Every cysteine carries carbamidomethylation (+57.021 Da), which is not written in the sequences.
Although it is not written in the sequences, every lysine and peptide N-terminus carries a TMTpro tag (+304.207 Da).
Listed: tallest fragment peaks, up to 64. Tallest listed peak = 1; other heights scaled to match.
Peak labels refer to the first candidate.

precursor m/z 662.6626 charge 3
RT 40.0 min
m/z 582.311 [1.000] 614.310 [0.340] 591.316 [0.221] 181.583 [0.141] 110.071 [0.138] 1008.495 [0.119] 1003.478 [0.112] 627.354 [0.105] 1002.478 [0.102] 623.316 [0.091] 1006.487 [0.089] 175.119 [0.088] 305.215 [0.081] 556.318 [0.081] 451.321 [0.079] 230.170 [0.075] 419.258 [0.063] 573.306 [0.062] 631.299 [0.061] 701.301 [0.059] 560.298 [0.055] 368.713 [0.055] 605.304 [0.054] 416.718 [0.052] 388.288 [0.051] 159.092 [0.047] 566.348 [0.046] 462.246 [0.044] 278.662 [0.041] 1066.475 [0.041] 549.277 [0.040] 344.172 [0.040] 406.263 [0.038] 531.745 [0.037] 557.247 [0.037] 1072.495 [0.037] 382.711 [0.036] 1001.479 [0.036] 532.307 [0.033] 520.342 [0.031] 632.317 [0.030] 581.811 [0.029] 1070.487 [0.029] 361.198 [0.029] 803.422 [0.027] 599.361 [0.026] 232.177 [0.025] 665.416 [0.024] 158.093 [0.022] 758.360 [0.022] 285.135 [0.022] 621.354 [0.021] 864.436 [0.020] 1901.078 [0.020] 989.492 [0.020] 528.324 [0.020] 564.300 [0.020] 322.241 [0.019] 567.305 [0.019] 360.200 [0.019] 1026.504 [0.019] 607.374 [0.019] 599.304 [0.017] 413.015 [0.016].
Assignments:
mz,ion
451.321,y1
566.348,y2
665.416,y3
419.258,b1
556.318,b2
278.662,b2^2
627.354,b3
382.711,b4^2
528.324,a2
599.361,a3
110.071,immonium H
305.215,intact tag
Top hit: NHAHFS(ph)NEVDK
Conf.: 0.90
Elemental formula: C71[13C]14H131N20[15N]4O28P; Matched intensity: 16%; Cleavages seen: 7 of 10; Residues the ladder does not order: F5-E8

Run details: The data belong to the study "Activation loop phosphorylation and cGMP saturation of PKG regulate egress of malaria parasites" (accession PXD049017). The biological source of the sample is Plasmodium falciparum 3D7. The sample: strain: 3D7; material: schizonts; treatment: compound 2 for 2 h then washout for 15 min; extract: phosphopeptides (SMOAC TiO2 and Fe-NTA), high pH reversed-phase fraction; tmt mix: PKG-GFP control, pkg T695A and pkg T695E lines (rapamycin treated), 3 biological x 2 technical replicates; fraction: 4. Protease for the digest: trypsin. The instrument in this experiment was Orbitrap Eclipse; ions were fragmented by HCD.